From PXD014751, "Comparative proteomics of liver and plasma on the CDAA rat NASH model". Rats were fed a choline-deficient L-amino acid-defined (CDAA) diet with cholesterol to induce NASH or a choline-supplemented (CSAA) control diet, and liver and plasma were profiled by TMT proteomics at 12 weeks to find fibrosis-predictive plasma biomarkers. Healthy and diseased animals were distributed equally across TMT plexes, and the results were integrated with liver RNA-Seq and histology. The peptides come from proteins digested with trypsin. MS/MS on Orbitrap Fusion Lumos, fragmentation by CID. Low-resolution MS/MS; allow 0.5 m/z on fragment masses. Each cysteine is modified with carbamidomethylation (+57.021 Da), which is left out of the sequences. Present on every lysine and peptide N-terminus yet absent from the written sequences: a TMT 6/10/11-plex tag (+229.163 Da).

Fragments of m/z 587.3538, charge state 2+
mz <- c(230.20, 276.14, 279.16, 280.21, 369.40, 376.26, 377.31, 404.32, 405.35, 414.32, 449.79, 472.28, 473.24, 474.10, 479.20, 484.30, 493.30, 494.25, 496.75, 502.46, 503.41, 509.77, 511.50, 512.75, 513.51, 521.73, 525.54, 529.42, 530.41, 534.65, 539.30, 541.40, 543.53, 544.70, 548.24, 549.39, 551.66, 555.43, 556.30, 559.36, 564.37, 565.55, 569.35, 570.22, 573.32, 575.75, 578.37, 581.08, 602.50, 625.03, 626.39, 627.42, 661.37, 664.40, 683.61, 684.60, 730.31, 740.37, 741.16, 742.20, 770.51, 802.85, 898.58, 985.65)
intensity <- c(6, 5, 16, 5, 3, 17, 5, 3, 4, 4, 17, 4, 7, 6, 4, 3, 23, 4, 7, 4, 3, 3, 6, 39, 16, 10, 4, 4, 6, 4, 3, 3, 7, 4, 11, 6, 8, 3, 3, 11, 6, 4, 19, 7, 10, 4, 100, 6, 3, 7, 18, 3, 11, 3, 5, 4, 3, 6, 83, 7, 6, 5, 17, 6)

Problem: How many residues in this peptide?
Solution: Residue count: 11.

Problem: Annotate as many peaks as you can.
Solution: y3 +SGL (276.14), y5 +GA (404.32), y7 +GS (548.24), y8 +I (661.37), b2 +IA (414.32), b4 +VI (626.39), b5 +G (683.61), b6 +S (770.51), b8 +GA (898.58), b9 +S (985.65), y6-H2O (473.24), parent-H2O^2 (578.37), b4 13C (627.42)

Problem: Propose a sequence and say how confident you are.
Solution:
1. IAVIGSGASGL (99%)

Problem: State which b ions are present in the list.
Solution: b2, b4, b5, b6, b8 and b9.

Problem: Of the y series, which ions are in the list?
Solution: y3, y5, y7 and y8.

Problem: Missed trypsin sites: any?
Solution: Count: 0.